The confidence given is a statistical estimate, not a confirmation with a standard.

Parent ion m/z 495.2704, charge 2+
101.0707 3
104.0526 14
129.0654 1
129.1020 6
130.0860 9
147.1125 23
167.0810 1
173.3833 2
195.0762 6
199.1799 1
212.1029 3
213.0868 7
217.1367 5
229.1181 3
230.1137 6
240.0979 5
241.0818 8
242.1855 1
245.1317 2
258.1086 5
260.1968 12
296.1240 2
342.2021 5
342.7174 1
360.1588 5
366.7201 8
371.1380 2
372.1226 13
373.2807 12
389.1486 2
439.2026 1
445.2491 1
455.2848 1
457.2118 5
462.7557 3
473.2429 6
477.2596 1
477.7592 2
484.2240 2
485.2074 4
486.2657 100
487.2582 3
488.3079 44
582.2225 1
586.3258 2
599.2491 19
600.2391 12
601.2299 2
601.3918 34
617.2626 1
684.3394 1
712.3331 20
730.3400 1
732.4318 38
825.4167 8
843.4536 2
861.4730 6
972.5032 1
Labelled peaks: {"a1": 101.0707, "M immonium": 104.0526, "y1-H2O": 129.1020, "y1-NH3": 130.0860, "y1": 147.1125, "int MI-CO": 217.1367, "int ID": 229.1181, "a2": 230.1137, "b2-H2O": 240.0979, "b2-NH3": 241.0818, "y2-H2O": 242.1855, "int MI": 245.1317, "b2": 258.1086, "y2": 260.1968, "int IDL": 342.2021, "int MID": 360.1588, "y6^2+": 366.7201, "b3-H2O": 371.1380, "b3-NH3": 372.1226, "y3": 373.2807, "b3": 389.1486, "int IDLI": 455.2848, "int MIDL": 473.2429, "b4-H2O": 484.2240, "b4-NH3": 485.2074, "precursor-H2O^2+": 486.2657, "y4": 488.3079, "b5-H2O": 599.2491, "b5-NH3": 600.2391, "y5": 601.3918, "b5": 617.2626, "b6-H2O": 712.3331, "b6": 730.3400, "y6": 732.4318, "b7-H2O": 825.4167, "y7": 861.4730}
Rank 1: QEMIDLIK
P(correct): 0.99
Mods: none
Source protein: DUF948 domain-containing protein (FEAC_02930, A0A0D8FXP8)
Neutral mass: 988.526 Da

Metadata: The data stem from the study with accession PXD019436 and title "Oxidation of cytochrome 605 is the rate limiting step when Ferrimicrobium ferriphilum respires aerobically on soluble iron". Source species: Ferrimicrobium acidiphilum DSM 19497. Experimental condition: strain: DSM 19497; material: cells. Proteins were digested with trypsin. The fragmentation method was HCD, and the measurements were made on Orbitrap Fusion.